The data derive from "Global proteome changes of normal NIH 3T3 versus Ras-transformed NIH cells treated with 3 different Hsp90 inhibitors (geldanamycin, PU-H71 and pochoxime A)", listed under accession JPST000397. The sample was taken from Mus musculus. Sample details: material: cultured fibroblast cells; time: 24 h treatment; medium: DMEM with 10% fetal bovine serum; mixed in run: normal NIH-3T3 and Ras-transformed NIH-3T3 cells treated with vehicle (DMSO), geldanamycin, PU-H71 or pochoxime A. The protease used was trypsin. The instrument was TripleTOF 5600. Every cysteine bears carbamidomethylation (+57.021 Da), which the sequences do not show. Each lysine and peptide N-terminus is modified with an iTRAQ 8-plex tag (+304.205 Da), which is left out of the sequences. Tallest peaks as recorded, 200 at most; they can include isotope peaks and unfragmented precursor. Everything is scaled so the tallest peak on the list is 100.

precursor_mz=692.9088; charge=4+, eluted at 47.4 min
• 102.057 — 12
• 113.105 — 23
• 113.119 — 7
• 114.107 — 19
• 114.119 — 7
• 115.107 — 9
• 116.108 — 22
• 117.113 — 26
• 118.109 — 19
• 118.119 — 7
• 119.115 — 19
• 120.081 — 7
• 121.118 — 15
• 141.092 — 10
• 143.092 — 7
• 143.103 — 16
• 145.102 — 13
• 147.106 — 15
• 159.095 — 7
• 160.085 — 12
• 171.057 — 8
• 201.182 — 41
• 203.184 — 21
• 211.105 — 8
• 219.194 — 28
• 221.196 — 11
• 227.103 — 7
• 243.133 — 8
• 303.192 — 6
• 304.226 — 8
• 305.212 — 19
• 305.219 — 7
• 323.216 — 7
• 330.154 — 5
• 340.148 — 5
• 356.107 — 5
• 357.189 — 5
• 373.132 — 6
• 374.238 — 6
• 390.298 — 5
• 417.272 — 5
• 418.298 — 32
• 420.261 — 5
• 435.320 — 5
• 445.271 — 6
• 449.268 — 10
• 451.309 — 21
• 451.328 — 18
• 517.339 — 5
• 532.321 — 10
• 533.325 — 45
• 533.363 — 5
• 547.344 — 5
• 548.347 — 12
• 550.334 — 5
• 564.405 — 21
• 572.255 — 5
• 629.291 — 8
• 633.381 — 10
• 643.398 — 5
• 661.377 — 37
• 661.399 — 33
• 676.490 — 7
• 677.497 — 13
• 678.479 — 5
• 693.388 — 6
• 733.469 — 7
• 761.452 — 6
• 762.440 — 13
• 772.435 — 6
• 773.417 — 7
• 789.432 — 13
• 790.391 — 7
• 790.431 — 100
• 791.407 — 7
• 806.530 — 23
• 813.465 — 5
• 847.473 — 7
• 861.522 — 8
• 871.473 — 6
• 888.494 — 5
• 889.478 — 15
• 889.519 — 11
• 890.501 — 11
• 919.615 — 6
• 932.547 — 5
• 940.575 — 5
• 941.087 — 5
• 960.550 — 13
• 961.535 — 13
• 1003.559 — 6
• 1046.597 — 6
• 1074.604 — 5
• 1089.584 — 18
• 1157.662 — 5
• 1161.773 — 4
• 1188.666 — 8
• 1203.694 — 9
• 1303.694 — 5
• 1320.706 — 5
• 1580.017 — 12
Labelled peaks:
y1 +K: 451.328
y2 +L: 564.405
y3 +L: 677.497
y4 +E: 806.530
y5 +I: 919.615
y6++ +N: 517.339
y7++ +K: 733.469
y11++: 940.575
b1 +L: 418.298
b2 +D: 533.325
b3 +Q: 661.377
b4 +E: 790.431
b5 +V: 889.478
b6 +A: 960.550
b7 +E: 1089.584
b8 +V: 1188.666
b9 +D: 1303.694
b13++: 1046.597
y5-H2O++: 451.309
b5-H2O: 871.473
a1: 390.298
a3: 633.381
int VDKN: 761.452
whole tag: 305.212
tag reporter: 113.105
tag reporter: 113.119
tag reporter: 114.107
tag reporter: 114.119
tag reporter: 115.107
tag reporter: 116.108
tag reporter: 117.113
tag reporter: 118.109
tag reporter: 118.119
tag reporter: 119.115
tag reporter: 121.118
Top hit: LDQEVAEVDKNIELLK 99%
Mods: only the fixed ones
Molecular formula: C102[13C]21H210N29[15N]3O38
Backbone bonds with an ion: 15 of 15
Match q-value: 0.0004
Measured neutral mass: 2767.606 Da